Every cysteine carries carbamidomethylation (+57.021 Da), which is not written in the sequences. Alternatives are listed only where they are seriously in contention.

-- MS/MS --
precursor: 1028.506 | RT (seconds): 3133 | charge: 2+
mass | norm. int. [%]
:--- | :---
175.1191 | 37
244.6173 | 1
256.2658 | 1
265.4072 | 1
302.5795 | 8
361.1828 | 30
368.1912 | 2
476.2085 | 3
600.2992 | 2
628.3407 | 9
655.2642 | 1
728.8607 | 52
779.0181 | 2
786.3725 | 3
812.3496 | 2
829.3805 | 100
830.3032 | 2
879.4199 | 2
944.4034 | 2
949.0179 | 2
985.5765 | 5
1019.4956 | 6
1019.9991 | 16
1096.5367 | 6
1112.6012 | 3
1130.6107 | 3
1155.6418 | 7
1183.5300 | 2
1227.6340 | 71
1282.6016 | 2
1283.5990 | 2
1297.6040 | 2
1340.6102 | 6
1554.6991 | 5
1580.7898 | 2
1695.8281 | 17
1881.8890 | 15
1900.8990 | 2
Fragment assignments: 829.3805 is y7; 1227.6340 is b12; 728.8607 is y13^2+; 175.1191 is y1; 361.1828 is y3; 1695.8281 is b16; 1019.9991 is precursor-17^2+; 1881.8890 is b18; 1340.6102 is y12-17; 1019.4956 is precursor-18^2+; 1554.6991 is y14-17; 1112.6012 is b11; 786.3725 is y14^2+; 476.2085 is y4; 944.4034 is y8; 1283.5990 is y11-17; 812.3496 is y7-17; 1282.6016 is y11-18; 879.4199 is y16^2+; 1580.7898 is b15; 600.2992 is b6; 368.1912 is b4-18; 655.2642 is int PQQDAD
Ranked matches:
  LANSVDVGSLRDPQQDADR, probability 0.90
Modifications: none | Elemental formula: C83H138N28O33 | Calculated monoisotopic mass: 2054.9981 Da | Matched intensity: 88% | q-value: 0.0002 | Protein's organism: Cajanus cajan | Stretches of unproven order: L1-N3, S4-V5, V7-R11, P13-Q15, A17-D18

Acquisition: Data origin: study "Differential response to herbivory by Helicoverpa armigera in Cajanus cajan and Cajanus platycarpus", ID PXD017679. The sample analysed here came from Cajanus cajan. Experimental condition: material: leaf. Protein cleavage by trypsin. Acquisition instrument: Q Exactive HF.